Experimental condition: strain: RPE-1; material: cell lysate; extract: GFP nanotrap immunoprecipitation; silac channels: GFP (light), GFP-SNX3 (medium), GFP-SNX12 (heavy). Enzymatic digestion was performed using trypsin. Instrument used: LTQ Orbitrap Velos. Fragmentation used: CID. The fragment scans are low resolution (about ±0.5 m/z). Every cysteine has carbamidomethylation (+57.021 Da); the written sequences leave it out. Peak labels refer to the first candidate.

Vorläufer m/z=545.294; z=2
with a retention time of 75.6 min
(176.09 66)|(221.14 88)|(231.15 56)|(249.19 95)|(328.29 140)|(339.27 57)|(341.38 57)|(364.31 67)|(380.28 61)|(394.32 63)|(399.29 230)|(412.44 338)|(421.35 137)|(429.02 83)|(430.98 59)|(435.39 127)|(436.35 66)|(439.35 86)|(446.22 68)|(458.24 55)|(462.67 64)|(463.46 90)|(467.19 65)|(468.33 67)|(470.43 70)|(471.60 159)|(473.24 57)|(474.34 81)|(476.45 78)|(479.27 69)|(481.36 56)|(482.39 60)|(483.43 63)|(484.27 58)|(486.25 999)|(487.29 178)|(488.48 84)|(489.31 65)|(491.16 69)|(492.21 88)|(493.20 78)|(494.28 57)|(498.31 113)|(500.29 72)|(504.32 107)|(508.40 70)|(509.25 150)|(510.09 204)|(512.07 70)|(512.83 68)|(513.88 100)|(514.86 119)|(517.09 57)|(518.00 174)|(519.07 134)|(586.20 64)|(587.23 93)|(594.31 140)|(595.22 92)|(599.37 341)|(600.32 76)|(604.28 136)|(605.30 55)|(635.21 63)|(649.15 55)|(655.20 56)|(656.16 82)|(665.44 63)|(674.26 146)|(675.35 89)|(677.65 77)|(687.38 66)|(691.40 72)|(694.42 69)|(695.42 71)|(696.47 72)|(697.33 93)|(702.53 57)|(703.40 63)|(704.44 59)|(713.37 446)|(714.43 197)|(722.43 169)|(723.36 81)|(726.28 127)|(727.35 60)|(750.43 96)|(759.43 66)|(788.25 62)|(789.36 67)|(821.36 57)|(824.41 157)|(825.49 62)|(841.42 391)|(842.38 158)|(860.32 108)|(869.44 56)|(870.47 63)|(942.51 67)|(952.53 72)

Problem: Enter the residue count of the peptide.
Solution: 9 residues long.

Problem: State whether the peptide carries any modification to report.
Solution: Yes. Modification(s): a heavy SILAC label on R9.

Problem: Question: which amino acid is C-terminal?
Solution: Arginine [R].

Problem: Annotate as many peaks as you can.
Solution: 221.14 (a2), 231.15 (b2-H2O), 249.19 (b2), 328.29 (y2), 399.29 (y3), 412.44 (y7-H2O^2), 421.35 (y7^2), 468.33 (y4-H2O), 473.24 (b4-H2O), 486.25 (y4), 487.29 (y4 13C), 491.16 (b4), 586.20 (b5-H2O), 587.23 (b5-NH3), 599.37 (y5), 600.32 (y5 13C), 604.28 (b5), 605.30 (b5 13C), 674.26 (b6-NH3), 691.40 (b6), 695.42 (y6-H2O), 713.37 (y6), 714.43 (y6 13C), 824.41 (y7-NH3), 825.49 (y7-NH3 13C), 841.42 (y7), 842.38 (y7 13C), 942.51 (y8)

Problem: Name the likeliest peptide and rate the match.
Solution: FTQNLSAFR[Label:13C(6)] (confidence 99%)

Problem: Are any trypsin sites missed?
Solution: The peptide contains none.

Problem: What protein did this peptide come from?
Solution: Exportin-7 (XPO7, Q9UIA9), residues 1058 to 1066.

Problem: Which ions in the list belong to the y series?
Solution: y2, y3, y4, y5, y6, y7 and y8.